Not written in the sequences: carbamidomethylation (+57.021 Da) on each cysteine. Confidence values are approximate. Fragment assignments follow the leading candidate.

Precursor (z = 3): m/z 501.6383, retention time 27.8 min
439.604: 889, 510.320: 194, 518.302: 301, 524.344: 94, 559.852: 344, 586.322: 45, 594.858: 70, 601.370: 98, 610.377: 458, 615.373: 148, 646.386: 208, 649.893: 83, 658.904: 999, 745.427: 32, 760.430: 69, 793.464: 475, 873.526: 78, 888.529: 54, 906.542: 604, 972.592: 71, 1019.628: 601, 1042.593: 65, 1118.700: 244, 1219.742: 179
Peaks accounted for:
518.302 → y(5)
646.386 → y(6) +K
793.464 → y(7) +F
906.542 → y(8) +I
1019.628 → y(9) +I
510.320 → y(9)^2
1118.700 → y(10) +V
559.852 → y(10)^2
1219.742 → y(11) +T
610.377 → y(11)^2
658.904 → y(12)^2 +P
439.604 → y(12)^3
888.529 → y(8)-H2O
601.370 → y(11)-H2O^2
649.893 → y(12)-H2O^2
524.344 → int PTVII
What it could be:
  SVPTVIIFKGGEKK: confident
Calculated monoisotopic mass: 1501.8868 Da | Error: +4.2 ppm | Intensity explained: 91% | Bond coverage: 8 of 13 | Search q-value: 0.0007 | Neutral mass: 1501.893 Da | Stretches of unproven order: S1-V2, G10-K14

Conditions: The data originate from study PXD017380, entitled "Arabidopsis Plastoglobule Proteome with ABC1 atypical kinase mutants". Sample: Arabidopsis thaliana. Thylakoids pelleted from leaf homogenate; plastoglobules released by sonication and floated on sucrose, lyophilized; SDS-PAGE, lanes cut into 7 or 9 slices, in-gel trypsin digestion; label-free nano-LC-MS/MS on Q Exactive. Sample conditions: strain: Col-0; time: 2.5 weeks growth; medium: soil, 16 hour photoperiod. Proteins were cut into peptides with trypsin. Mass spectrometer: Q Exactive.